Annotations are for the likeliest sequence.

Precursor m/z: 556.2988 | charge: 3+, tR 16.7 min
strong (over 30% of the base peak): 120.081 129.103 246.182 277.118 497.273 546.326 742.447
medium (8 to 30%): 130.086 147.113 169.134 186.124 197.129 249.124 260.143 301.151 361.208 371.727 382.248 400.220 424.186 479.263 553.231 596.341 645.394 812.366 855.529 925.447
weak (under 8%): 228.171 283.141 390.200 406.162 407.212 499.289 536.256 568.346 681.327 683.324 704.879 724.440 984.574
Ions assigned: none
Match: unassigned
Precursor neutral mass: 1665.875 Da

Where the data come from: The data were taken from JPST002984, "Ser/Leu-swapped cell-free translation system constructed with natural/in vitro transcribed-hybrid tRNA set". Peptides translated from model mRNAs (M2/M3 with CU(U/C) or UC(U/C) codons) in an E. coli reconstituted cell-free translation system were analysed by LC-MS to assess amino acid misincorporation under a Ser/Leu-swapped genetic code. E. coli reconstituted cell-free translation (37 °C, 3 h) with 500 µM Asp; products analysed by LC-MS/MS on a Q Exactive with ESI and a 12 cm column at room temperature, acetic acid mobile phase. Cleavage enzyme: trypsin. MS instrument: Q Exactive | fragmentation: HCD.